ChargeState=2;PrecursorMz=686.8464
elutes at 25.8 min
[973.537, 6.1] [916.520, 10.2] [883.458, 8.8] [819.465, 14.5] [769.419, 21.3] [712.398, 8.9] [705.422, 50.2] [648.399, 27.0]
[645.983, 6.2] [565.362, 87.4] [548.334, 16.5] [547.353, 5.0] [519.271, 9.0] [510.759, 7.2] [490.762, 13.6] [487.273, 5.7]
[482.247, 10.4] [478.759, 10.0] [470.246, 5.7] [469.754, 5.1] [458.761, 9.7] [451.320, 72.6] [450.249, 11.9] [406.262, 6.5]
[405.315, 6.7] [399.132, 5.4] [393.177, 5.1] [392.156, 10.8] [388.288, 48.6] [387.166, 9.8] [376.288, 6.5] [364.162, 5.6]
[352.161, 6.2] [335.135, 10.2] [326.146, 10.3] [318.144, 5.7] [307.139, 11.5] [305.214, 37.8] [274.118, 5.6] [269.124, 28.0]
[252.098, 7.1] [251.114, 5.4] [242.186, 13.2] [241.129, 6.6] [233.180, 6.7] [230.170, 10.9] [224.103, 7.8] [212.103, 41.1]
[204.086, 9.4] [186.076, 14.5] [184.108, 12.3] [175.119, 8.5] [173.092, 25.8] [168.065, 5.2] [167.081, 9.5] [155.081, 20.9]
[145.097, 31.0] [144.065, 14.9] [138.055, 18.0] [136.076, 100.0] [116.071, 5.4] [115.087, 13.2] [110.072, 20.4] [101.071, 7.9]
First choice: TAYGPNGM[Oxidation]NK[TMTpro]
Match probability: 0.99
Not ruled out: none
Elemental formula: C52[13C]7H94N14[15N]2O19S
Calculated monoisotopic mass: 1371.6777 Da
Bonds covered: 8 of 9
Source protein: T-complex protein 1 subunit theta (CCT8, P50990)
Position in protein: 45-54
Protein's organism: Homo sapiens
Residues whose order the peaks leave open: T1-A2
Peak identities: 136.08 [Y immonium]; 565.36 [y2]; 451.32 [y1]; 705.42 [y4-CH4SO]; 212.10 [int(PN)]; 305.21 [intact tag]; 145.10 [a2]; 269.12 [int(GPN)]; 648.40 [y3-CH4SO]; 173.09 [b2]; 769.42 [y4]; 155.08 [b2-H2O]; 548.33 [y2-NH3]; 819.47 [y5-CH4SO]; 490.76 [y6++]; 184.11 [int(PN-CO)]; 482.25 [y6-NH3++]; 326.15 [int(GPNG)]; 916.52 [y6-CH4SO]; 458.76 [y6-CH4SO++]; 519.27 [y7++]; 712.40 [y3]; 883.46 [y5]; 510.76 [y7-NH3++]; 973.54 [y7-CH4SO]; 318.14 [b3-H2O]; 487.27 [y7-CH4SO++]; 393.18 [b4]; 547.35 [y2-H2O]

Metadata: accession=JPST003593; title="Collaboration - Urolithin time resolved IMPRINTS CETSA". Species sampled: Homo sapiens. Time-resolved IMPRINTS-CETSA was used to profile changes in protein thermal stability and abundance in HEK293 cells treated with urolithin. Cells from three biological replicates treated with DMSO or urolithin for 30 min, 2 h, 6 h and 12 h were heated and multiplexed with TMT16 labels, and each multiplex was fractionated before LC-MS. Experimental condition: strain: HEK293; material: cells; fraction: 2. Proteins were subjected to digestion with trypsin. Instrument: Q Exactive; fragmentation: HCD.